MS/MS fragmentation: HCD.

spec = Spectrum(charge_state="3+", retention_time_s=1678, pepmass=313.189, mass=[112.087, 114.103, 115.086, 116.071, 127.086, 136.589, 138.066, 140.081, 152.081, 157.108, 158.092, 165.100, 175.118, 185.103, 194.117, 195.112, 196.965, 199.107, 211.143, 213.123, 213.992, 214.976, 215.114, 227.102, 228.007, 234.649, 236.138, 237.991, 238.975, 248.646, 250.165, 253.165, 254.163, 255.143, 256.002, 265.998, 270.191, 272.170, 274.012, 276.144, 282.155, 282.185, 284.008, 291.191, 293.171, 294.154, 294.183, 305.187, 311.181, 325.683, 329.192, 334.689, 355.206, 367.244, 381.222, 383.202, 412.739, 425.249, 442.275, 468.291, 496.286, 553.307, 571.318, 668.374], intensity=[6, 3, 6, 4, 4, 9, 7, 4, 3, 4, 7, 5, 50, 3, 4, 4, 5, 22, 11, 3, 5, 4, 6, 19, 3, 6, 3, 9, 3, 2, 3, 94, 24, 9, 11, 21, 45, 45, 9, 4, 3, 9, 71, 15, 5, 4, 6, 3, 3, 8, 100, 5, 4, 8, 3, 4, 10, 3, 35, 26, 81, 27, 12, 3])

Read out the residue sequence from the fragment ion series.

Precursor m/z 313.189, charge 3+, neutral mass 936.545 Da.

Starting from water plus a proton (19.018), the y series reads from the C-terminus:
y1 175.118: +156.100 = R
y2 272.170: +97.052 = P
y3 329.192: +57.022 = G
y4 442.275: +113.083 = L/I
y5 571.318: +129.043 = E
y6 668.374: +97.056 = P
The last y ion falls 269.18 short of MH+, which corresponds to a gap that may be L/I + R (this step gives no order)

Starting from a proton (1.007), the b series reads from the N-terminus:
b2 270.191: +269.184 = a gap that may be L/I + R (this step gives no order)
b3 367.244: +97.053 = P
b4 496.286: +129.042 = E

Together the steps give (269.184 Da)PELGPR, with each open stretch written as its mass. L is written for L/I.

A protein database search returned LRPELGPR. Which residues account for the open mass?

LR accounts for the 269.184 gap (calc. 269.185).
Whole peptide: calculated 936.550 Da, measured 936.545.

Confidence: confident
Peak labels:
175.118: y1
272.170: y2
136.589: y2^2
329.192: y3
165.100: y3^2
442.275: y4
571.318: y5
668.374: y6
334.689: y6^2
412.739: y7^2
270.191: b2
367.244: b3
496.286: b4
248.646: b4^2
305.187: b5^2
157.108: y1-H2O
158.092: y1-NH3
255.143: y2-NH3
311.181: y3-H2O
425.249: y4-NH3
553.307: y5-H2O
325.683: y6-H2O^2
253.165: b2-NH3
127.086: b2-NH3^2
468.291: a4
199.107: internal-PE-CO
227.102: internal-PE
383.202: internal-RPE
112.087: R-NH3 immonium